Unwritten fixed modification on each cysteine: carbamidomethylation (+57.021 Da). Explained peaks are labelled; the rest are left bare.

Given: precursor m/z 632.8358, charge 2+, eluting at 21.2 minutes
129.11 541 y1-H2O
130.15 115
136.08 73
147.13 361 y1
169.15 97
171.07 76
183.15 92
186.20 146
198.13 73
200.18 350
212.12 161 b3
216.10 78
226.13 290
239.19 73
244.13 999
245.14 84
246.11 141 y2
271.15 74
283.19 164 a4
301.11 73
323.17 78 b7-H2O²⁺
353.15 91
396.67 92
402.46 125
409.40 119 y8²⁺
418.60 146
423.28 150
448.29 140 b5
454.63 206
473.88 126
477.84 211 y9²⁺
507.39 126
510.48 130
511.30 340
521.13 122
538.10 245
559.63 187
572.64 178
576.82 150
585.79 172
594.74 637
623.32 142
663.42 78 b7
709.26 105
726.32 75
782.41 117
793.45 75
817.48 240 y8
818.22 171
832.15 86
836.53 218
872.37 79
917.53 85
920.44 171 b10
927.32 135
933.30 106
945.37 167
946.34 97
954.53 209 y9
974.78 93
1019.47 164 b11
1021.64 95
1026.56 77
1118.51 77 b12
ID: GGPVHSQAEGVVK, firm, 99%
Chemical formula: C54H89N17O18; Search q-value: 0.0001; Protein match: Anion-transporting ATPase (MSMEI_6033, I7FME3); Organism: Mycolicibacterium smegmatis; Observed mass: 1263.657 Da

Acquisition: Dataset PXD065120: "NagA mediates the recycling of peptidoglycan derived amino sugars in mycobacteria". Taxon: Mycolicibacterium smegmatis. Sample details: material: whole cells; medium: Middlebrook 7H9; time: mid-exponential phase (OD600 0.8); genotype: nagA deletion mutant. Digestion protease: trypsin. Acquisition was done on Orbitrap Fusion. Fragments were measured at unit resolution, so match them within 0.5 m/z.